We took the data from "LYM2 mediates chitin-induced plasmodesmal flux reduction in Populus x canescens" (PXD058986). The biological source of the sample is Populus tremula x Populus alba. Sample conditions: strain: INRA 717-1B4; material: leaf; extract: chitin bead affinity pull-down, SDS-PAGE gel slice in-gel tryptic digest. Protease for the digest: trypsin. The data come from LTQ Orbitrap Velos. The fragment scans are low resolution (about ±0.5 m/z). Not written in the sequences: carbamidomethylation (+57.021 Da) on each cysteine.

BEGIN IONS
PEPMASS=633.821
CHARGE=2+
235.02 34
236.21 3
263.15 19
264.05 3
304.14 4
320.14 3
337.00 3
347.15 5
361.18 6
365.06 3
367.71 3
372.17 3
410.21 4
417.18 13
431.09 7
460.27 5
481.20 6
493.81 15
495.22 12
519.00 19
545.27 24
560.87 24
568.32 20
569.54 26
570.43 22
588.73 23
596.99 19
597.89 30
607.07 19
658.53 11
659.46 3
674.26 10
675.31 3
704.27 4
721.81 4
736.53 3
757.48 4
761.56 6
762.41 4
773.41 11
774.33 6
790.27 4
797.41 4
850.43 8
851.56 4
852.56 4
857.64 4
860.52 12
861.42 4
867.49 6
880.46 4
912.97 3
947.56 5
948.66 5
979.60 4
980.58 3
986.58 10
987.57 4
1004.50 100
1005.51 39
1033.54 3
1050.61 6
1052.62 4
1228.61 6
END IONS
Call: YVGSSDLQLER - 0.99
Mods: none
Intensity explained: 48%
Bonds covered: 8 of 10
Labelled peaks: 1004.50 y9+; 1005.51 y9+ M+1; 235.02 a2+; 545.27 y4+; 263.15 b2+; 493.81 y9-H2O++; 417.18 y3+; 860.52 y7+; 658.53 y5+; 773.41 y6+; 986.58 y9-H2O+; 850.43 b8+; 774.33 y6+ M+1; 947.56 y8+; 861.42 y7+ M+1; 851.56 b8+ M+1; 704.27 b7-H2O+; 304.14 y2+; 320.14 b3+; 659.46 y5+ M+1